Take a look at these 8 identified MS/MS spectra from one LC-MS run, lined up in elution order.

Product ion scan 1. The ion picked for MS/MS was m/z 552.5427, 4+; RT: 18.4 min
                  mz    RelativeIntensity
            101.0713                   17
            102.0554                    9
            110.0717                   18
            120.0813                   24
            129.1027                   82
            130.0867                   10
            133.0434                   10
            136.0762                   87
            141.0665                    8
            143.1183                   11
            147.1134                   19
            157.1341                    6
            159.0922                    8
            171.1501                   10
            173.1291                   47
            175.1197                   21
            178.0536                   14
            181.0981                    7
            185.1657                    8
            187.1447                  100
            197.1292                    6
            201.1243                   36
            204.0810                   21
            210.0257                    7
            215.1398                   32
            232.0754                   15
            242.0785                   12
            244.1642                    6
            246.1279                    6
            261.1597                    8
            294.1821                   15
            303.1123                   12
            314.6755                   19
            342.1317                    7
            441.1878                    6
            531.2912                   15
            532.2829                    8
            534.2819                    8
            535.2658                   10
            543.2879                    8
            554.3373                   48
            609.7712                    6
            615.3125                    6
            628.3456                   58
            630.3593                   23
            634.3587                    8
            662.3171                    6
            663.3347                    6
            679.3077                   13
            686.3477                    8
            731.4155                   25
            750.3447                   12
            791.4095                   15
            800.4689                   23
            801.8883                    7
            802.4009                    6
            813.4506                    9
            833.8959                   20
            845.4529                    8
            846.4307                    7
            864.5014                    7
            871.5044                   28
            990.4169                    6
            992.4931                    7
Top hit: TLVVKPEDVYAM[+15.9949]NPPKFDK (confidence 90%)
Modifications: oxidation on M12; Mass error: +3.3 ppm; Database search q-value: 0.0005; Organism: Mus musculus; Stretches of unproven order: T1-L2, V3-K5, P6-D8, V9-A11, P15-D18
Ion assignments: imm(E) (102.0554), imm(F) (120.0813), y1-H2O (129.1027), y1-NH3 (130.0867), imm(Y) (136.0762), y1 (147.1134), a2 (187.1447), b2-H2O (197.1292), b2 (215.1398), internal-PED (342.1317), y5 (634.3587), y11(2+) (663.3347), y6 (731.4155), y14(2+) (833.8959), y7 (845.4529), y8 (992.4931)

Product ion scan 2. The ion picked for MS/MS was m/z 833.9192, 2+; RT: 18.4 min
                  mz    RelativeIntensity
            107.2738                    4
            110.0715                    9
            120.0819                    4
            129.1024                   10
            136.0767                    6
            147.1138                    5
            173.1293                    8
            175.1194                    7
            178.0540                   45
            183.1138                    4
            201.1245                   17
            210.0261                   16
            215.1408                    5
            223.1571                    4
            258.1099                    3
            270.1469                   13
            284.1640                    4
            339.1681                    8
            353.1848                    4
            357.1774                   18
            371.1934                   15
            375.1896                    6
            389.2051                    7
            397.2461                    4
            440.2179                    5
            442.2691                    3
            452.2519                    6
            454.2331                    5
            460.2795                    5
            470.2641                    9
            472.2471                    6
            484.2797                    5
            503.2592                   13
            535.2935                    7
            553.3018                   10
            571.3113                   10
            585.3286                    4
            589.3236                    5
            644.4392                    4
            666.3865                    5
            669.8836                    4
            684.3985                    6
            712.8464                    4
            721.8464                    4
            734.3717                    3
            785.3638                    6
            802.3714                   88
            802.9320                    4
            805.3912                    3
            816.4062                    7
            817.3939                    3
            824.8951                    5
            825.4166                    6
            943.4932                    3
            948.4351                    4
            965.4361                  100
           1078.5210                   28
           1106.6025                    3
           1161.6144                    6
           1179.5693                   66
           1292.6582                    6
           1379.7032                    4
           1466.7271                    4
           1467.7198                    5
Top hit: VTSSITIYPSDSSGPR (confidence 99%)
Modifications: none; Mass error: +1.7 ppm; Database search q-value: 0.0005; Stretches of unproven order: V1-T2, P9-D11, S12-P15
Ion assignments: imm(Y) (136.0767), a2 (173.1293), y1 (175.1194), b2-H2O (183.1138), b2 (201.1245), internal-IT (215.1408), b3-H2O (270.1469), b4-H2O (357.1774), b4 (375.1896), internal-TSSI (389.2051), b5-H2O (470.2641), y5 (503.2592), b6-H2O (571.3113), b6 (589.3236), b7-H2O (684.3985), y8 (802.3714), p-NH3(2+) (825.4166), y9 (965.4361), y10 (1078.5210), y11 (1179.5693), y12 (1292.6582), y14 (1466.7271), y14 isotope (1467.7198)

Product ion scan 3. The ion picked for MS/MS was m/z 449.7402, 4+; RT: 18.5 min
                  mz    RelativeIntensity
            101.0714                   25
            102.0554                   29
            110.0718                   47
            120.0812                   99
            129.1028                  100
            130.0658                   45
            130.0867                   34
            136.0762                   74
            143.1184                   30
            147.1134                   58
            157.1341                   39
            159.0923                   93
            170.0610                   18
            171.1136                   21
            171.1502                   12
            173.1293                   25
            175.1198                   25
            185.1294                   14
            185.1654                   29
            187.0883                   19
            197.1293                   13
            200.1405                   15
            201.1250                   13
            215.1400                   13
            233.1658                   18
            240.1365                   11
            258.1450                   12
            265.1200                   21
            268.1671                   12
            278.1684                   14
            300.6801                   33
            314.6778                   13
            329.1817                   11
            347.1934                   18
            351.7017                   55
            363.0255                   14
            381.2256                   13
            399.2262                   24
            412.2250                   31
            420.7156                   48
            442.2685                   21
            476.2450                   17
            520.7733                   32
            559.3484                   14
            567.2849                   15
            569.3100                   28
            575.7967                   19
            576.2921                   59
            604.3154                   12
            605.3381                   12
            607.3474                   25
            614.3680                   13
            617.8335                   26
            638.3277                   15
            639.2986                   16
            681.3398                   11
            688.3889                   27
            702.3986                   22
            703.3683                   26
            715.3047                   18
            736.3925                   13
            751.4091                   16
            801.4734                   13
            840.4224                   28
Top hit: AKELWQSIHNLEAEK (confidence 99%)
Modifications: none; Mass error: +2.9 ppm; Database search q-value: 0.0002; Organism: Mus musculus; Stretches of unproven order: A1-K2, S7-I8, L11-E12, A13-E14
Ion assignments: imm(Q) (101.0714), imm(E) (102.0554), imm(H) (110.0718), y1-H2O (129.1028), y2-NH3(2+) (130.0658), y1-NH3 (130.0867), y1 (147.1134), imm(W) (159.0923), b2 (200.1405), y2-H2O (258.1450), b5(2+) (314.6778), b3 (329.1817), y3 (347.1934), y7(2+) (420.7156), b4 (442.2685), y9(2+) (520.7733), y10-H2O(2+) (575.7967), y10-NH3(2+) (576.2921), b10(2+) (604.3154), y6 (703.3683), y7 (840.4224)

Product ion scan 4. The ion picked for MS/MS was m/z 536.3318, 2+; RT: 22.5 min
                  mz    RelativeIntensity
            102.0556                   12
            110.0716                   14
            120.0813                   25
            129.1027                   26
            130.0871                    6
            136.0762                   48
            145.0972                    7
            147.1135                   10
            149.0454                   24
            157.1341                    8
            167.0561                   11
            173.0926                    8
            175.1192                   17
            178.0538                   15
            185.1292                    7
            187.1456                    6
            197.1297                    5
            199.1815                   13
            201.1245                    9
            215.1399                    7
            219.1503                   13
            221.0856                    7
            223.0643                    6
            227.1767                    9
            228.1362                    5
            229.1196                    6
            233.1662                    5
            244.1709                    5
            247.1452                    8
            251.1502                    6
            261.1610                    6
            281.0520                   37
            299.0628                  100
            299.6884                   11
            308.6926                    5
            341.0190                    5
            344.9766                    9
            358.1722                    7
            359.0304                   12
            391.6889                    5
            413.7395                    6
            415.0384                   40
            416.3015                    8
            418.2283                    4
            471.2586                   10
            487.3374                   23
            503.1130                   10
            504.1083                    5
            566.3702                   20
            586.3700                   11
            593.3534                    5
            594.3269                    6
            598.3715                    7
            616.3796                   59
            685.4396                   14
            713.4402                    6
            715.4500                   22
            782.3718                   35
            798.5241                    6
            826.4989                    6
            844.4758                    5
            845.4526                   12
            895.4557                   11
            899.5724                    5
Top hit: TATLVINLAR (confidence 90%)
Modifications: none; Mass error: +4.0 ppm; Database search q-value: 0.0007; Organism: Mus musculus; Stretches of unproven order: T1-A2, I6-A9
Ion assignments: a2 (145.0972), b2 (173.0926), y1 (175.1192), y5 (586.3700), y6 (685.4396), y7 (798.5241), y8 (899.5724)

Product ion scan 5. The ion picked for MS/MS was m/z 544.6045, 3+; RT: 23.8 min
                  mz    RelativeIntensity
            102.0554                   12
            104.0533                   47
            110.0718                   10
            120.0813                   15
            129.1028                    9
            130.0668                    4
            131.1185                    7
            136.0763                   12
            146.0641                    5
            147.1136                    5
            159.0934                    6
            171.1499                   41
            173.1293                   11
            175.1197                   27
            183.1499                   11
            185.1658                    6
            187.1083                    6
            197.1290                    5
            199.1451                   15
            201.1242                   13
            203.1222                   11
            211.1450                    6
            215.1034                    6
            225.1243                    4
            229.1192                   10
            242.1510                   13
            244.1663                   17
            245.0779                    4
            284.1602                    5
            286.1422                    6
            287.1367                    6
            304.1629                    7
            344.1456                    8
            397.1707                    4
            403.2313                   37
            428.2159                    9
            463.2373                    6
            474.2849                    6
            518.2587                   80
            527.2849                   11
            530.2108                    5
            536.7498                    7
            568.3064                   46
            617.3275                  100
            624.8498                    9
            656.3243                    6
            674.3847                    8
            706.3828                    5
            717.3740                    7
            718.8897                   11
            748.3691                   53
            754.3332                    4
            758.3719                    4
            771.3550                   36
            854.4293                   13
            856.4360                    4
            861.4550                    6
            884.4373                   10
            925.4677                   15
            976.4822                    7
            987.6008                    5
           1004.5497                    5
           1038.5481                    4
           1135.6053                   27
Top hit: LQGEVEDLMVDVER (confidence 99%)
Modifications: none; Mass error: +2.7 ppm; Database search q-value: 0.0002; Organism: Mus musculus; Stretches of unproven order: L1-Q2, G3-E4
Ion assignments: imm(E) (102.0554), imm(M) (104.0533), y1 (175.1197), internal-VD-CO (187.1083), internal-EV-CO (201.1242), internal-VD (215.1034), b2-NH3 (225.1243), internal-EV (229.1192), b2 (242.1510), internal-ED (245.0779), internal-GEV (286.1422), y2-NH3 (287.1367), y2 (304.1629), internal-VED (344.1456), y3 (403.2313), b4 (428.2159), y4 (518.2587), b5 (527.2849), y5 (617.3275), b6 (656.3243), y6 (748.3691), b7-NH3 (754.3332), b7 (771.3550), y7 (861.4550), b8 (884.4373), y8 (976.4822)

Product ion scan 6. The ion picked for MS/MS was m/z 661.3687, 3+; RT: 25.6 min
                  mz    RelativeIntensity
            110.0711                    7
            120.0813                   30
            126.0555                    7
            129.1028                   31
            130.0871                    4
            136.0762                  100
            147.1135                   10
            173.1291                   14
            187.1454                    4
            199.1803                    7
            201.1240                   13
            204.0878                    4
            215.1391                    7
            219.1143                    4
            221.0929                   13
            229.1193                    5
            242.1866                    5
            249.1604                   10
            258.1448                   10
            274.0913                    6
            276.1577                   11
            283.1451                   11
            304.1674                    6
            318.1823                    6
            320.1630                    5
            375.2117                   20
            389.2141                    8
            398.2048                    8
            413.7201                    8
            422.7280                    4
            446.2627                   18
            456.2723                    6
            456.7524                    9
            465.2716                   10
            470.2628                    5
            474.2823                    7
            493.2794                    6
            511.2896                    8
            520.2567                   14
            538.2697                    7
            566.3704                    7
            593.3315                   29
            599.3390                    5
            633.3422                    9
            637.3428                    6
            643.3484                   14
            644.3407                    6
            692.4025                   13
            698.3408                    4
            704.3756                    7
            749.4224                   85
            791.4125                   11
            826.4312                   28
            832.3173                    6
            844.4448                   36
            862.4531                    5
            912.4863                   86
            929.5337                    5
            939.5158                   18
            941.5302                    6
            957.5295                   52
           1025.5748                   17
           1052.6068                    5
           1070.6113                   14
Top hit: IKELDSGTLIYGVFAVEK (confidence 99%)
Modifications: none; Mass error: +3.6 ppm; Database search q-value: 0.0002; Stretches of unproven order: I1-K2, E3-D5, S6-T8, A15-V16
Ion assignments: imm(F) (120.0813), y1-H2O (129.1028), y1-NH3 (130.0871), imm(Y) (136.0762), y1 (147.1135), internal-TL-CO (187.1454), internal-LD-CO (201.1240), internal-TL (215.1391), internal-FA (219.1143), internal-YG (221.0929), internal-LD (229.1193), b2 (242.1866), y2-H2O (258.1448), y2 (276.1577), internal-GVF (304.1674), internal-VFA (318.1823), internal-YGV (320.1630), y7(2+) (375.2117), b8-H2O(2+) (413.7201), b8(2+) (422.7280), y4 (446.2627), y8(2+) (456.7524), b9-H2O(2+) (470.2628), y5 (593.3315), b5 (599.3390), b12-NH3(2+) (637.3428), y6 (692.4025), y7 (749.4224), b8-H2O (826.4312), b8 (844.4448), y16-NH3(2+) (862.4531), y8 (912.4863), a9 (929.5337), b9-H2O (939.5158), b9 (957.5295), y9 (1025.5748), b10-H2O (1052.6068), b10 (1070.6113)

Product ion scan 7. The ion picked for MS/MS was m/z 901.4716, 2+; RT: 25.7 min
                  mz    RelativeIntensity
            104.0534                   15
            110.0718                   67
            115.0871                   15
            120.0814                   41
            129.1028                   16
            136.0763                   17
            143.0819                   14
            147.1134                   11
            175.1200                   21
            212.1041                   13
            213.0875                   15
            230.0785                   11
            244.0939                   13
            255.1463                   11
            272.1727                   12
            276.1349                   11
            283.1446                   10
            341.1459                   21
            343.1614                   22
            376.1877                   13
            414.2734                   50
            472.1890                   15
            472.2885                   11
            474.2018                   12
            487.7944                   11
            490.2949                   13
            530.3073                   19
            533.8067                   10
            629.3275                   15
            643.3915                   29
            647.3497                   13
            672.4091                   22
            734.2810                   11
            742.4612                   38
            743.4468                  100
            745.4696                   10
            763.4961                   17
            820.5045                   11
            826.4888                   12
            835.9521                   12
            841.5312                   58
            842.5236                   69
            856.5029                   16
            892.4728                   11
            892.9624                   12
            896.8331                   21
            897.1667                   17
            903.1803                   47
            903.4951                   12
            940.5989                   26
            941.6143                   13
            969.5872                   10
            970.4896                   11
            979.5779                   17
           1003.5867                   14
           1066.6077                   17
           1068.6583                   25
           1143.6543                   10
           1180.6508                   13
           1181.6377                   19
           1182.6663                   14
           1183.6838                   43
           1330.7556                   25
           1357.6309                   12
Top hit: MPDQFDQVVVLNQLR (confidence 99%)
Modifications: none; Mass error: +5.2 ppm; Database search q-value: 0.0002; Organism: Mus musculus; Stretches of unproven order: P2-Q4, N12-L14
Ion assignments: imm(M) (104.0534), imm(F) (120.0814), y1 (175.1200), internal-PDQ (341.1459), internal-DQV (343.1614), b4 (472.1890), y4 (530.3073), y5 (643.3915), b6 (734.2810), y6 (742.4612), y14(2+) (835.9521), y7 (841.5312), p-H2O(2+) (892.4728), p-NH3(2+) (892.9624), y8 (940.5989), y9 (1068.6583), y10 (1183.6838), y11 (1330.7556)

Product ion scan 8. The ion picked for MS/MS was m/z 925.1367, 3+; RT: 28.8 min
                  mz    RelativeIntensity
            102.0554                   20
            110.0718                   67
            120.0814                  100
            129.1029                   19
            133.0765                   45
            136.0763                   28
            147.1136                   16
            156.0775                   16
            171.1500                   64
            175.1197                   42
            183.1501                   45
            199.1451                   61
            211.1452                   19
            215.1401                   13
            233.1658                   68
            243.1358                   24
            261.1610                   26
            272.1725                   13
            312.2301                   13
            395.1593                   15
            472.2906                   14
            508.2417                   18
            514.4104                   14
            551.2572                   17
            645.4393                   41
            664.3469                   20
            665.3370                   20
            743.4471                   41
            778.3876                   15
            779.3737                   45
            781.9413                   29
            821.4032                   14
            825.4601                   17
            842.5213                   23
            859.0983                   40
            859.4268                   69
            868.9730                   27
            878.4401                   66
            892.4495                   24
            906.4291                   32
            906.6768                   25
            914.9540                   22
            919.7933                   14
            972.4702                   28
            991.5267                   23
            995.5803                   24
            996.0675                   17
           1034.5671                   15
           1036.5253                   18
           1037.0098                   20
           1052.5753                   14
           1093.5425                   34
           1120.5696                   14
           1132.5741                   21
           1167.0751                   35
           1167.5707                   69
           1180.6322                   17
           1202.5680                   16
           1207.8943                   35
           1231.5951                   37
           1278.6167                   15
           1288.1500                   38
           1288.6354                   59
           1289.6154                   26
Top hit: VVIEFNKDQLEEFREAFELFDR (confidence 90%)
Modifications: none; Mass error: +4.5 ppm; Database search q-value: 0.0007; Organism: Mus musculus; Stretches of unproven order: Q9-E12, F13-D21
Ion assignments: imm(E) (102.0554), imm(F) (120.0814), a2 (171.1500), y1 (175.1197), b2 (199.1451), b3 (312.2301), y10(2+) (665.3370), y19(3+) (821.4032), y20(3+) (859.0983), y20(3+) isotope (859.4268), y14-NH3(2+) (906.4291), y14(2+) (914.9540), y15(2+) (972.4702), y16(2+) (1036.5253), y17(2+) (1093.5425), y18(2+) (1167.0751), y18(2+) isotope (1167.5707), y19(2+) (1231.5951), y20(2+) (1288.1500)

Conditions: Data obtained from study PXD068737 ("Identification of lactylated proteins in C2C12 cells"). Source species: Mus musculus. Conditions of this sample: strain: C2C12; material: cells; treatment: lactate; dose: 50 mM; extract: anti-lactyl-lysine immunoprecipitation. Enzyme: trypsin. Peptides were fragmented with HCD and the spectra were recorded on Orbitrap Exploris 480.